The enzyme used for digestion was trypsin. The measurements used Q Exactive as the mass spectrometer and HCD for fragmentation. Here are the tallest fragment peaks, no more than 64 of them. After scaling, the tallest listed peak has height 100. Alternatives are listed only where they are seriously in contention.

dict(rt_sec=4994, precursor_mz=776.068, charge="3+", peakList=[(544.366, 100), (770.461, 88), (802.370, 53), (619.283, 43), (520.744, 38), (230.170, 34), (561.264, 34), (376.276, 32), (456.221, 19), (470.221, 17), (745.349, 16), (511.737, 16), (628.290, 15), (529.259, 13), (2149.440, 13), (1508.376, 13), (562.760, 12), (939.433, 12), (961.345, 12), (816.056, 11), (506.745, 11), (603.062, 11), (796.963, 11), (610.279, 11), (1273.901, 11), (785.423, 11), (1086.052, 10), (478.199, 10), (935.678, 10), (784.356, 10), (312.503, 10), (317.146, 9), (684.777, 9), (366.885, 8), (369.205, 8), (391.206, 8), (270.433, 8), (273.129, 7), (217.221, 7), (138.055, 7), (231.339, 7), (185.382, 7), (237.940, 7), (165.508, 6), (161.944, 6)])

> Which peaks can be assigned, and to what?
230.17 (tag ion) | 317.15 (internal-TQS) | 376.28 (y1) | 470.22 (b7^2) | 511.74 (b8-H2O^2) | 520.74 (b8^2) | 544.37 (y3) | 561.26 (b3) | 619.28 (b10-H2O^2) | 628.29 (b10^2) | 745.35 (b5) | 770.46 (y5) | 784.36 (b6-H2O) | 802.37 (b6) | 939.43 (b7)

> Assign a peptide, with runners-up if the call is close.
- [TMT6plex]-GC[Carbamidomethyl]NPSGHTQSVTTPEPAK[TMT6plex] (0.99)

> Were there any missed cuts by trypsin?
No missed cleavages.

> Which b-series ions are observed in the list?
b3, b5, b6, b7, b8 and b10.

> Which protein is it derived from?
Breast carcinoma-amplified sequence 1 (BCAS1, O75363), residues 342 to 359.